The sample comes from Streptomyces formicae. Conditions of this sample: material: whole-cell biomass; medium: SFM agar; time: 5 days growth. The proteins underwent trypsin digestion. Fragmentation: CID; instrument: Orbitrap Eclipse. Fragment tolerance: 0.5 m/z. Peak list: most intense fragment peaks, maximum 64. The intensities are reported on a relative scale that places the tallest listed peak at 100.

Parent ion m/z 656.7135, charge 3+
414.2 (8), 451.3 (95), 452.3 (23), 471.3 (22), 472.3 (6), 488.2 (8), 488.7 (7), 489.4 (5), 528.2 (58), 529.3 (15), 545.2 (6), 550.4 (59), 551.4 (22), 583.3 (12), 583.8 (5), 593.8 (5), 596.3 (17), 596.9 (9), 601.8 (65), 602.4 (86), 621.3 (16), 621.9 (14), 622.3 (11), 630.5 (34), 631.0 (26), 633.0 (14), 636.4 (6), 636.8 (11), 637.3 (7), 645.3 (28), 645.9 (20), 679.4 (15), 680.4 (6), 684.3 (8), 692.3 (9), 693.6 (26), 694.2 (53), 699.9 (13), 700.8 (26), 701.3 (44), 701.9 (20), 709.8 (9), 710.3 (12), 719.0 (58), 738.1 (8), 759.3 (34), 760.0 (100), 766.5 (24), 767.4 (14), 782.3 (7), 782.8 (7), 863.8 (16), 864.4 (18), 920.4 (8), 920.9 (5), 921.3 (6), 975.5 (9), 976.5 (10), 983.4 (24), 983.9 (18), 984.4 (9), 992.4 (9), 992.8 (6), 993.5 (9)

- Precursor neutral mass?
  Neutral mass: 1967.119 Da; formula: (m/z − 1.00728) × 3.

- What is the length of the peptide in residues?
  13 residues in total.

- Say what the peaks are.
  451.3 -> y1, 452.3 -> y1+i, 471.3 -> b2-H2O, 472.3 -> b2-H2O+i, 545.2 -> b8(2+), 550.4 -> y2, 551.4 -> y2+i, 601.8 -> b9(2+), 636.4 -> b10-H2O(2+), 645.3 -> b10(2+), 679.4 -> y3, 680.4 -> y3+i, 709.8 -> b11(2+), 759.3 -> b12(2+), 766.5 -> y4, 767.4 -> y4+i, 975.5 -> b7, 993.5 -> y6

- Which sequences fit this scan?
  [TMTpro]-LASENGVNLSEVK[TMTpro]
Certainty: 0.99